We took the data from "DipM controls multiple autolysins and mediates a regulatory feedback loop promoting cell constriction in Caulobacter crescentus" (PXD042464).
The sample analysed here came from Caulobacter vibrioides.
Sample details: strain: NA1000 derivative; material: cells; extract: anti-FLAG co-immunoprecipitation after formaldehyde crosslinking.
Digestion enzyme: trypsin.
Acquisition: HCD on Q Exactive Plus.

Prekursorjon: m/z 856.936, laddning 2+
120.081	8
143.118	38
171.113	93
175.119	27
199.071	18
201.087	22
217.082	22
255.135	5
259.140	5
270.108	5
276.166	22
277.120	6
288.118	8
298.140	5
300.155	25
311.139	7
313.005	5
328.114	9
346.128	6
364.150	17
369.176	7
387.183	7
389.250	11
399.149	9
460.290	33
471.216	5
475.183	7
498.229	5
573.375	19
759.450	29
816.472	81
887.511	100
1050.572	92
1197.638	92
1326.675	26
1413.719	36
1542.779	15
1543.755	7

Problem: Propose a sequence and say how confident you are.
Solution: VAESEFYAGWIALTR - 0.99

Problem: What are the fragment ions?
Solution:
120.08,immonium F
143.12,a2
171.11,b2
175.12,y1
199.07,int ES-H2O
201.09,int AE
217.08,int ES
259.14,y2-NH3
270.11,int AES-H2O
276.17,y2
277.12,int EF
288.12,int AES
300.16,b3
311.14,int FY
364.15,int SEF
369.18,b4-H2O
387.18,b4
389.25,y3
460.29,y4
573.38,y5
759.45,y6
816.47,y7
887.51,y8
1050.57,y9
1197.64,y10
1326.68,y11
1413.72,y12

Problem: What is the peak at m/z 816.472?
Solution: m/z: 816.472 | Ion: y7 | Description: the last 7 residues (GWIALTR), charge 1+

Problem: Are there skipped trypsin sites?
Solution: None were missed.